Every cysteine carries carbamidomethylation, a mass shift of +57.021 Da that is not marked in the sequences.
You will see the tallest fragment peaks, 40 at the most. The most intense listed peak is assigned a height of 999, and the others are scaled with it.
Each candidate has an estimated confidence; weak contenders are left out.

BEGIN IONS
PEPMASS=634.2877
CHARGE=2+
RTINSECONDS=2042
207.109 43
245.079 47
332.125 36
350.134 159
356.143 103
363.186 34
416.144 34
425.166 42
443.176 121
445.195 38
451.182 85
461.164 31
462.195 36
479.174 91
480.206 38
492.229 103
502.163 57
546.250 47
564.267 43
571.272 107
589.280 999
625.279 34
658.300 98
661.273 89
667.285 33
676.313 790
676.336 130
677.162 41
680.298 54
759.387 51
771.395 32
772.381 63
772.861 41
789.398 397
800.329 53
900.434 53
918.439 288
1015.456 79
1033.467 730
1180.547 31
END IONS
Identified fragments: y3 +ESK at 363.186, y4 +E at 492.229, y5 +P at 589.280, y6 +S at 676.313, y7 +L at 789.398, y8 +E at 918.439, y9 +D at 1033.467, b3 +SFD at 350.134, b4 +E at 479.174, y5-H2O at 571.272, y6-H2O at 658.300, y8-H2O at 900.434, y9-H2O at 1015.456, b3-H2O at 332.125, b4-H2O at 461.164, a2 at 207.109, a4 at 451.182, precursor-H2O++ at 625.279, internal DE at 245.079, internal PEE at 356.143, internal SPEE at 443.176, internal DELS at 445.195
Hits: {"SFDELSPEESK": "confident"}
PTMs: none | Molecular formula: C54H82N12O23 | Error: -0.6 ppm | Share of listed intensity explained: 83% | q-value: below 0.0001 | From protein: Calumenin a (LOC110490194, A0A8K9WRK0) | Position in protein: 64-74 | Precursor neutral mass: 1266.561 Da | Order not fixed by the main ion series: S1-F2, E9-K11

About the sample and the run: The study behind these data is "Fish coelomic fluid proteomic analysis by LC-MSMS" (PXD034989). Protease for the digest: trypsin. MS/MS acquired on timsTOF Pro.